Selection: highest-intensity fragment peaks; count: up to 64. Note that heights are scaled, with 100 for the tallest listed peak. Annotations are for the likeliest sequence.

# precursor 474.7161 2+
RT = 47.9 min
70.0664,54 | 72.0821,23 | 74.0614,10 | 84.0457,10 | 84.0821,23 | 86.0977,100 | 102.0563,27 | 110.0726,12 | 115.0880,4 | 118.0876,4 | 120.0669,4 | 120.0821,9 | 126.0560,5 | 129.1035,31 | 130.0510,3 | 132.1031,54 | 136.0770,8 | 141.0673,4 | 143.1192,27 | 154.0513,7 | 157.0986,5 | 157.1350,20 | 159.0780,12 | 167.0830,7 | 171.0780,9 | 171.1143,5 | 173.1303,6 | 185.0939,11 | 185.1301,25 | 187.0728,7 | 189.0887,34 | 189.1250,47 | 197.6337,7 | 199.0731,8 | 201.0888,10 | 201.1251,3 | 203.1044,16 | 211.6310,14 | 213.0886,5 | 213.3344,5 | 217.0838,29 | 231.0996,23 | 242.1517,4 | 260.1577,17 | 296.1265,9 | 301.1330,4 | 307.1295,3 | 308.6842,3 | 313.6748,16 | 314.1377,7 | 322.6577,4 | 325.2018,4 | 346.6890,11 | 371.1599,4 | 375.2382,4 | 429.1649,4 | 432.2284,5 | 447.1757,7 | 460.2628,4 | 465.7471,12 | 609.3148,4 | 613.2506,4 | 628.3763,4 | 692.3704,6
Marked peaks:
- 70.07: P immonium
- 74.06: a1
- 84.05: E-H2O immonium
- 86.10: L/I immonium
- 102.06: E immonium
- 132.10: y1
- 171.11: y2-H2O
- 189.13: y2
- 203.10: a2
- 213.09: b2-H2O
- 231.10: b2
- 314.14: b3-H2O
- 371.16: PSEG internal
- 429.16: b4-H2O
- 447.18: b4
- 613.25: b6-H2O
Candidates:
- TETDPSEGL - 0.99
Chemical formula: C38H61N9O19
Precursor mass error: +9.8 ppm
Matched intensity: 43%
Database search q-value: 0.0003
Protein match: Calcyclin-binding protein (CACYBP, Q9HB71)
Protein's organism: Homo sapiens
Measured neutral mass: 947.418 Da
Order not shown by the fragments: T1-E2, T3-D4, P5-E7

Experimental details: organism=Homo sapiens. Sample details: strain: HAP1; material: cultured cells; extract: HLA class I immunopeptides (W6/32 immunoprecipitation). No protease step here; the peptides were measured undigested. Recorded with HCD fragmentation (instrument: Q Exactive HF).